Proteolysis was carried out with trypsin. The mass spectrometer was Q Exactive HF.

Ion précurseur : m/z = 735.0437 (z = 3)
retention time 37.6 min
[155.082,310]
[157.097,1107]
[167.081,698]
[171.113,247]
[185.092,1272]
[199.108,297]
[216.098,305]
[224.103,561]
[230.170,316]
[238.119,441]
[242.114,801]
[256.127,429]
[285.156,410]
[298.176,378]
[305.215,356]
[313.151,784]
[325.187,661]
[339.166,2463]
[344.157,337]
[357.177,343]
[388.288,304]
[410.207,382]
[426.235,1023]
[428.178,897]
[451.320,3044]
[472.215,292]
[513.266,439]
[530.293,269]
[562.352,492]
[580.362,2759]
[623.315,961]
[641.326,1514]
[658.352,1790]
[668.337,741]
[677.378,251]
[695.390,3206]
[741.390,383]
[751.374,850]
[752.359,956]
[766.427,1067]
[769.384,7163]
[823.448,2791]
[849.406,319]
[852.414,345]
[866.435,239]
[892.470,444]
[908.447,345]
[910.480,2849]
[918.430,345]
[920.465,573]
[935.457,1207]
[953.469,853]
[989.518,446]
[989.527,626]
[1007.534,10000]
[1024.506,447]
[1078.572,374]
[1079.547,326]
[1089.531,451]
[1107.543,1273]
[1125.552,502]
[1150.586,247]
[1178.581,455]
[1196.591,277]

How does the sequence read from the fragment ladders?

Given a precursor m/z of 735.0437 and a charge of 3+, the neutral mass equals 2202.109 Da.

y series | from C-terminus | start H2O + H+ (19.018):
y1 451.320: +432.302 = K(+304.21)
y2 580.362: +129.042 = E
y3 695.390: +115.028 = D
y4 766.427: +71.037 = A
y5 823.448: +57.021 = G
y6 910.480: +87.032 = S
y7 1007.534: +97.054 = P
y8 1078.572: +71.038 = A
Difference between MH+ and the last y ion: 1124.54 = a stretch that the mass alone does not identify

b series, read from the N-terminus, beginning at a proton (1.007):
b2 199.108: +198.101 = tentatively P + T, order unknown
b3 298.176: +99.068 = V
b4 426.235: +128.059 = Q
b5 513.266: +87.031 = S
b6 641.326: +128.060 = Q
b7 769.384: +128.058 = Q
b8 866.435: +97.051 = P
b9 953.469: +87.034 = S
b10 1024.506: +71.037 = A
b11 1125.552: +101.046 = T
b12 1196.591: +71.039 = A

So far the sequence reads [198.101]VQSQQPSATAPSGADEK[TMTpro], with masses in place of the unread parts.

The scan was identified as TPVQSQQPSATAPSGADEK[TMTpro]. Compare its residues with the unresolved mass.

TP weighs 198.100, for the gap of 198.101.
Total: 2202.109 Da calculated, 2202.109 Da from the precursor.

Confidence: high
Peak annotations:
451.320	y1
580.362	y2
695.390	y3
766.427	y4
823.448	y5
910.480	y6
1007.534	y7
1078.572	y8
199.108	b2
298.176	b3
426.235	b4
513.266	b5
641.326	b6
769.384	b7
866.435	b8
953.469	b9
1024.506	b10
1125.552	b11
1196.591	b12
562.352	y2-H2O
677.378	y3-H2O
892.470	y6-H2O
989.518	y7-H2O
623.315	b6-H2O
751.374	b7-H2O
752.359	b7-NH3
849.406	b8-NH3
935.457	b9-H2O
1107.543	b11-H2O
1178.581	b12-H2O
171.113	a2
741.390	a7
157.097	internal-PS-CO
167.081	internal-PS-H2O
185.092	internal-PS
216.098	internal-QS
224.103	internal-PSG-H2O
238.119	internal-PSA-H2O
242.114	internal-PSG
256.127	internal-PSA
313.151	internal-QPS
325.187	internal-PVQ
344.157	internal-QSQ
357.177	internal-PSAT
428.178	internal-PSGAD
472.215	internal-QSQQ
668.337	internal-PVQSQQ
305.215	intact tag